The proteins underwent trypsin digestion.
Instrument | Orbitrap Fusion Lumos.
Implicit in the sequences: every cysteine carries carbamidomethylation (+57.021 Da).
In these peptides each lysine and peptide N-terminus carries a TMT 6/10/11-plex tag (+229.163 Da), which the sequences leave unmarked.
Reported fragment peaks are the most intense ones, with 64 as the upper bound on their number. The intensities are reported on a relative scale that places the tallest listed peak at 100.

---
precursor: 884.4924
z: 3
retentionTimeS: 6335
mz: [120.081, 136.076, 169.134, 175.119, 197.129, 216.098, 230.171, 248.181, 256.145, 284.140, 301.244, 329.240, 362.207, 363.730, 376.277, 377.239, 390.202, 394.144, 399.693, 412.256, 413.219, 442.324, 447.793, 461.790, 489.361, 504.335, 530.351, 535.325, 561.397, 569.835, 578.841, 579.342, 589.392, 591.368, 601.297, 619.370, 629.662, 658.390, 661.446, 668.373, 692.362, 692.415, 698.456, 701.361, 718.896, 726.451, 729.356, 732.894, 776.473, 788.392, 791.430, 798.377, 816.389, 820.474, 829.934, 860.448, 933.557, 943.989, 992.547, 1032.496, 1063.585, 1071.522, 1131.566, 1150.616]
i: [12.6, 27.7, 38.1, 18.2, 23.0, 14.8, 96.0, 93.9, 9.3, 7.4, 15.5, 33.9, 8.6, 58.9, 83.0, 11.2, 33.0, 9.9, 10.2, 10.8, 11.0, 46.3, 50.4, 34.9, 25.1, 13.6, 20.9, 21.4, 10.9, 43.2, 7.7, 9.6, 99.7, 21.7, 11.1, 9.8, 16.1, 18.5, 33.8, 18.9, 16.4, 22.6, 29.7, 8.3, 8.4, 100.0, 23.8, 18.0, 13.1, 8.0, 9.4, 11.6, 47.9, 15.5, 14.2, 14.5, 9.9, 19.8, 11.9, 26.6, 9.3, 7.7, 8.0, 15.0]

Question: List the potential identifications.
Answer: VIFHPVFSVM(ox)VSASEDATIK, 99%

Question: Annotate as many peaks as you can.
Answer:
- 120.08: immonium F
- 169.13: internal PV-CO
- 197.13: internal PV
- 230.17: tag ion
- 301.24: a1+
- 329.24: b1+
- 363.73: b4++
- 376.28: y1+
- 412.26: b5++
- 442.32: b2+
- 461.79: b6++
- 489.36: y2+
- 535.33: b7++
- 561.40: a3+
- 569.84: b8-H2O++
- 578.84: b8++
- 579.34: b8++ M+1
- 589.39: b3+
- 619.37: b9-H2O++
- 661.45: y4+
- 698.46: a4+
- 726.45: b4+
- 776.47: y5+
- 992.55: y7+
- 1063.59: y8+
- 1150.62: y9+

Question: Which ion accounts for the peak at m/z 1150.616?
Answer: The peak at m/z 1150.616 belongs to y9+, i.e. the last 9 residues (SASEDATIK), charge 1+.